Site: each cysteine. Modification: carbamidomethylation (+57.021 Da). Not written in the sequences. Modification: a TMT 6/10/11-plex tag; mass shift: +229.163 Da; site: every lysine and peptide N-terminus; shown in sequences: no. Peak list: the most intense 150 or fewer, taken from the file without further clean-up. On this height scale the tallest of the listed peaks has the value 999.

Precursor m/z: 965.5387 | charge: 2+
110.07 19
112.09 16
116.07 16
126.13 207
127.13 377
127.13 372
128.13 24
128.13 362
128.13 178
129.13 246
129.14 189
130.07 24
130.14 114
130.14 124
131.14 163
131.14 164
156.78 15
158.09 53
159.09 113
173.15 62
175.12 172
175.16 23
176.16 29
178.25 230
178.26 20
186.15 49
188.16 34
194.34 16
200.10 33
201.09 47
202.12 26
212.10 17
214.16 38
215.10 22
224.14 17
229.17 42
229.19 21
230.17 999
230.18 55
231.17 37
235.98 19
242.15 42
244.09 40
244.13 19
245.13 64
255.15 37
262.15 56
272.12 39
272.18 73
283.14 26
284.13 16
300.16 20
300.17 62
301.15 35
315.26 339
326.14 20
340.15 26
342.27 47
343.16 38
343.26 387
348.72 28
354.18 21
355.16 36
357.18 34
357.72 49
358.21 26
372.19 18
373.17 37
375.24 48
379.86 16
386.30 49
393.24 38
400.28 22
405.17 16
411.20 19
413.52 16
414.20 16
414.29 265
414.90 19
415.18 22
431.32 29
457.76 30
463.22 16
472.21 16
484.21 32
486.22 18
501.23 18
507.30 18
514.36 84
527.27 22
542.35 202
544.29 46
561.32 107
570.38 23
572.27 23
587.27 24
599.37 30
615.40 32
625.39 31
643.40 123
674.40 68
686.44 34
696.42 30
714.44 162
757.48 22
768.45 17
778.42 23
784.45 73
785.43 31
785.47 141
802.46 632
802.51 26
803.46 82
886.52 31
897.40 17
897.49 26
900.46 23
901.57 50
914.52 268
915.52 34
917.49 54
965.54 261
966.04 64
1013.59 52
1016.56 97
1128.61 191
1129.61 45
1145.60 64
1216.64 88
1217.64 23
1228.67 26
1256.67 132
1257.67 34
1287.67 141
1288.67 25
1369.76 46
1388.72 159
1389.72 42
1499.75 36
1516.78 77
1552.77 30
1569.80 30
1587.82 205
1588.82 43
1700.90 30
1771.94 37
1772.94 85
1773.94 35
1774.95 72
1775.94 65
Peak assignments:
y(1) +R	175.12
y(2) +S	262.15
y(3) +L	375.24
y(4) +W	561.32
y(5) +I	674.40
y(6) +Q	802.46
y(7) +D	917.49
y(8) +V	1016.56
y(9) +E	1145.60
y(10) +A	1216.64
y(11) +A	1287.67
y(12) +T	1388.72
y(13) +Q	1516.78
y(14) +A	1587.82
b(1) +I	343.26
b(2) +A	414.29
b(3) +Q	542.35
b(4) +T	643.40
b(5) +A	714.44
b(6) +A	785.47
b(7) +E	914.52
b(8) +V	1013.59
b(9) +D	1128.61
b(10) +Q	1256.67
b(11) +I	1369.76
y(1)-NH3	158.09
y(2)-NH3	245.13
y(3)-NH3	358.21
y(4)-NH3	544.29
y(6)-H2O	784.45
y(6)-NH3	785.43
y(7)-NH3	900.46
y(13)-NH3	1499.75
y(14)-H2O	1569.80
b(4)-H2O	625.39
b(5)-H2O	696.42
b(6)-NH3	768.45
b(7)-NH3	897.49
a(1)	315.26
a(2)	386.30
a(3)	514.36
a(4)	615.40
a(5)	686.44
a(6)	757.48
a(7)	886.52
p 2+	965.54
internal-AQ	200.10
internal-AE	201.09
internal-QI-CO	214.16
internal-VD	215.10
internal-QI	242.15
internal-DQ	244.09
internal-TAA	244.13
internal-AAE	272.12
internal-IW-CO	272.18
internal-AQT-H2O	283.14
internal-AEV	300.16
internal-IW	300.17
internal-AQT	301.15
internal-VDQ	343.16
internal-DQI	357.18
internal-AQTA	372.19
internal-TAAE	373.17
internal-AEVD	415.18
internal-EVDQ	472.21
immonium R-NH3	112.09
immonium W	159.09
intact tag	230.17
tag reporter	126.13
tag reporter	127.13
tag reporter	127.13
tag reporter	128.13
tag reporter	128.13
tag reporter	128.13
tag reporter	129.13
tag reporter	129.14
tag reporter	130.14
tag reporter	130.14
tag reporter	131.14
tag reporter	131.14
intact tag isotope	231.17
y(6) isotope	803.46
b(7) isotope	915.52
p 2+ isotope	966.04
b(9) isotope	1129.61
y(10) isotope	1217.64
b(10) isotope	1257.67
y(11) isotope	1288.67
y(12) isotope	1389.72
y(14) isotope	1588.82
Likeliest peptide: IAQTAAEVDQIWLSR - almost certain, 99%
Modified residues: only the fixed ones
Molecular formula: C83[13C]4H141N22[15N]O26
Error: +5.5 ppm
Share of listed intensity explained: 84%
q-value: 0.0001

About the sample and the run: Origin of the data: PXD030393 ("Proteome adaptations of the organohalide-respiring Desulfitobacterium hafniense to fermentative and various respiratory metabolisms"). Biological source: Desulfitobacterium hafniense DCB-2. Conditions of this sample: strain: DCB-2; material: cells; extract: OFF-Gel peptide fraction; fraction: 01. For digestion, trypsin was used. Mass spectrometer: Orbitrap Fusion Lumos. Fragmentation method: HCD.